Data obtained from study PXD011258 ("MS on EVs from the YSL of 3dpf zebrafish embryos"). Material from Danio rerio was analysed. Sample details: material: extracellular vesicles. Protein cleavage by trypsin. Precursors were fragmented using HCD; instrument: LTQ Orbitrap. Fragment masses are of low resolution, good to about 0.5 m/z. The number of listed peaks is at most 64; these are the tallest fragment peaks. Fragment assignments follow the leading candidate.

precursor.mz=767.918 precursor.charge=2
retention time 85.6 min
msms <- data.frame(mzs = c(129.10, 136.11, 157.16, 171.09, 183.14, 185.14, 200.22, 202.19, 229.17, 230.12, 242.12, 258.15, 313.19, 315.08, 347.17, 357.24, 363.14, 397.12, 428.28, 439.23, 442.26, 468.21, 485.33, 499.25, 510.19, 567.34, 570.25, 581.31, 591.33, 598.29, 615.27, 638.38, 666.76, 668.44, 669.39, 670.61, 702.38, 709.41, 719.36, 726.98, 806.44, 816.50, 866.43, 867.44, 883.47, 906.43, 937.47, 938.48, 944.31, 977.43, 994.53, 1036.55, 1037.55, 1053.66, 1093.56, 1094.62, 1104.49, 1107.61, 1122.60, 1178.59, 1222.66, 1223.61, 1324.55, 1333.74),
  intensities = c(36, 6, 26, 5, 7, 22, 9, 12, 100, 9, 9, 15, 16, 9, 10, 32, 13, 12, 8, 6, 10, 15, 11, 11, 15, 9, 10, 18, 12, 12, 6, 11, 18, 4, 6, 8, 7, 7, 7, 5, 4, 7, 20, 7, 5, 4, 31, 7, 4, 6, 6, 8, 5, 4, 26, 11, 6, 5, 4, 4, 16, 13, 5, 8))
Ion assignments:
229.17 → y2 +PL
357.24 → y3 +K
428.28 → y4 +A
591.33 → y5 +Y
719.36 → y6 +Q
866.43 → y7 +F
937.47 → y8 +A
1036.55 → y9 +V
1093.56 → y10 +G
1222.66 → y11 +E
185.14 → b2 +AL
313.19 → b3 +Q
442.26 → b4 +E
499.25 → b5 +G
598.29 → b6 +V
669.39 → b7 +A
816.50 → b8 +F
1107.61 → b10 +QY
1178.59 → b11 +A
1333.74 → y12-NH3
581.31 → b6-NH3
157.16 → a2
570.25 → a6
136.11 → immonium Y
867.44 → y7 isotope
938.48 → y8 isotope
1037.55 → y9 isotope
1094.62 → y10 isotope
1223.61 → y11 isotope
Possible sequences:
1. ALQEGVAFQYAKPL (confidence 99%)
Modifications: none; Monoisotopic mass: 1533.8191 Da; Bond coverage: 11 of 13; Observed mass: 1533.821 Da; Residues whose order the peaks leave open: A1-L2, P13-L14